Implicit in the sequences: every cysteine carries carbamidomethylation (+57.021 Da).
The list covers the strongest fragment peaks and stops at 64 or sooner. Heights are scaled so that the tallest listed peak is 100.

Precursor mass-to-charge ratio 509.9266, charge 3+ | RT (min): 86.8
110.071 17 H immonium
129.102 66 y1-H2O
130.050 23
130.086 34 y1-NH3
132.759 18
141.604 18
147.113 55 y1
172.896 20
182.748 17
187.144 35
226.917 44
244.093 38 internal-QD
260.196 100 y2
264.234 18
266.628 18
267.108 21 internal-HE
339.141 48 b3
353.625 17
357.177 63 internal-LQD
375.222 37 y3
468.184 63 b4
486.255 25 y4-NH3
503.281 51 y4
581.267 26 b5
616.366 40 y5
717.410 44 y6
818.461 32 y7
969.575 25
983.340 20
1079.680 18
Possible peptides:
  NSHEIETTLQDIK, 0.99
PTMs: none
Mass error: +0.2 ppm
Explained intensity: 72%
Bonds covered: 10 of 12
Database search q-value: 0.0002
Source protein: Spectrin alpha chain, erythrocytic 1 (Spta1, D4A678)
Residues: 1360-1372
Taxon: Rattus norvegicus

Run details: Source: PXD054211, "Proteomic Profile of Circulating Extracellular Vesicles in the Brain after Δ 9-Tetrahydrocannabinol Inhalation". The sample is from Rattus norvegicus. Peptides were generated by digestion with trypsin. The data come from Q Exactive HF-X.